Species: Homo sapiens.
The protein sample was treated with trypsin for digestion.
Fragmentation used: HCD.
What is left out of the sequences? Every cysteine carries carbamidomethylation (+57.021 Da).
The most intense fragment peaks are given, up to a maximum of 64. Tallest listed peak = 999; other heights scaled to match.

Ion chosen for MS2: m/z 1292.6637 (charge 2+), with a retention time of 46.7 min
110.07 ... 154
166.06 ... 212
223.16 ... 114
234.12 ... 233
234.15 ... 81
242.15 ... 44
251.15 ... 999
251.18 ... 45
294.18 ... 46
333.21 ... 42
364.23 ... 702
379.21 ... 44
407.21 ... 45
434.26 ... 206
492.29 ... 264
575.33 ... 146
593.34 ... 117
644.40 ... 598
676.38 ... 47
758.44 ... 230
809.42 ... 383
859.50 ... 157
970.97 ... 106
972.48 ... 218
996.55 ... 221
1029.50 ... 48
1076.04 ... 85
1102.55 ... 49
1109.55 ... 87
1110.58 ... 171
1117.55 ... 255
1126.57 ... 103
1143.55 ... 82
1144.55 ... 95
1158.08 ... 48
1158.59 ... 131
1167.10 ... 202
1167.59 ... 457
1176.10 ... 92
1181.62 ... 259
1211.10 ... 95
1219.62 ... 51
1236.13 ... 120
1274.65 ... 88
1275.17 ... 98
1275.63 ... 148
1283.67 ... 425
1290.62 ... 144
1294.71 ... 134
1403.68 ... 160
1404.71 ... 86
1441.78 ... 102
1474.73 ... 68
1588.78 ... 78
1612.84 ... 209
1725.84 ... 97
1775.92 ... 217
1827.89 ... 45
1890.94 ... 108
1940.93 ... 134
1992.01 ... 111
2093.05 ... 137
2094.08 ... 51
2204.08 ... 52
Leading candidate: IHLQTTDYGNFLANHTNPLTVSK
Confidence: confident, 99%
Lower-ranked matches: nothing close
PTMs: none | Formula: C115H178N32O36 | Calculated mass: 2583.3082 Da | Mass error: +1.8 ppm | Intensity explained: 88% | Protein: V-type proton ATPase subunit d 2 (ATP6V0D2, Q8N8Y2) | Residues: 47-69 | Neutral mass: 2583.313 Da | Stretches of unproven order: P18-L19
Annotated peaks:
110.07: imm H
223.16: a2
234.15: y2
242.15: int. LQ
251.15: b2
333.21: y3
364.23: b3
379.21: int. HLQ
434.26: y4
492.29: b4
575.33: b5-H2O
593.34: b5
644.40: y6
676.38: b6-H2O
758.44: y7
809.42: b7
859.50: y8
970.97: b17++
972.48: b8
996.55: y9
1029.50: b9
1076.04: b19++
1102.55: y20-NH3++
1110.58: y10
1117.55: b20-H2O++
1126.57: b20++
1143.55: b10
1144.55: b10 13C
1158.59: y21-H2O++
1167.10: b21-H2O++
1167.59: y21++
1176.10: b21++
1181.62: y11
1211.10: b22-NH3++
1219.62: b22++
1236.13: y22++
1283.67: precursor-H2O++
1290.62: b11
1294.71: y12
1403.68: b12
1441.78: y13
1474.73: b13
1588.78: b14
1612.84: y15
1725.84: b15
1775.92: y16
1890.94: y17
1940.93: b17
1992.01: y18
2093.05: y19
2204.08: y20-NH3